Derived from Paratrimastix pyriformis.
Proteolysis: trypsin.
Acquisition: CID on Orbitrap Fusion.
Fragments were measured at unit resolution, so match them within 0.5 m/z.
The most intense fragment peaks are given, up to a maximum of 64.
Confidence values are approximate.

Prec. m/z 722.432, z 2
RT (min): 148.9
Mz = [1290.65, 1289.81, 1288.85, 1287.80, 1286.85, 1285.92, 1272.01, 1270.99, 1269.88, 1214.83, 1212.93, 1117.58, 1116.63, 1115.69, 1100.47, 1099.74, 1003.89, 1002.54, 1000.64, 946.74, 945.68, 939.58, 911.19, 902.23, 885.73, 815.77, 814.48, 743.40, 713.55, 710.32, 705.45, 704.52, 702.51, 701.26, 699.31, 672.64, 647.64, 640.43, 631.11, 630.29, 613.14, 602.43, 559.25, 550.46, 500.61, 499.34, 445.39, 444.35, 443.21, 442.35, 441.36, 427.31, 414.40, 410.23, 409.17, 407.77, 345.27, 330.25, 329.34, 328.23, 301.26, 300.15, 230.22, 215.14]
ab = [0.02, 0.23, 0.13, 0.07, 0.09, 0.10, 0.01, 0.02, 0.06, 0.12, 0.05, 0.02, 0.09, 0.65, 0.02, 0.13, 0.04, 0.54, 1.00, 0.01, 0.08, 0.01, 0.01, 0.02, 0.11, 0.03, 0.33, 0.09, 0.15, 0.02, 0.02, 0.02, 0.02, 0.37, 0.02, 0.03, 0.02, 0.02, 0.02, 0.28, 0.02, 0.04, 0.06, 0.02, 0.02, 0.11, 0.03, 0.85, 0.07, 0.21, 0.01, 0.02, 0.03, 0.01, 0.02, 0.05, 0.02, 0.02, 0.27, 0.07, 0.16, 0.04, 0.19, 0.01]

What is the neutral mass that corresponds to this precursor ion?
First m/z − 1.00728, then × 2: 1442.849 Da.

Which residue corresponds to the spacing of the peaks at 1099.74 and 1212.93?
Peak-to-peak difference 113.19; matches leucine or isoleucine (L/I), residue mass 113.08.

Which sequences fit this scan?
{"(+229.16)-VLGMALADVLGR": "high"}

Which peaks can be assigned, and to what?
  301.26 a1
  328.23 y3-17
  329.34 b1
  345.27 y3
  407.77 y8(2+)
  414.40 a2
  427.31 y4-17
  442.35 b2
  443.21 b2 iso1
  444.35 y4
  445.39 y4 iso1
  499.34 b3
  559.25 y5
  602.43 a4
  630.29 y6 or b4
  701.26 b5
  713.55 precursor-18(2+)
  743.40 y7
  814.48 y8
  885.73 b7
  945.68 y9
  946.74 y9 iso1
  1000.64 b8
  1002.54 y10
  1099.74 b9
  1115.69 y11
  1116.63 y11 iso1
  1212.93 b10
  1269.88 b11
  1270.99 b11 iso1

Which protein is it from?
Lupus brain antigen (PAPYR_5021, A0ABQ8UKL9), residues 2591 to 2602.

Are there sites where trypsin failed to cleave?
Zero.

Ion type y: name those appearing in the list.
y3, y4, y5, y7, y8, y9, y10 and y11.

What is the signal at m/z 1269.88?
The ion b11 gives the peak at m/z 1269.88; it corresponds to the first 11 residues (VLGMALADVLG), charge 1+.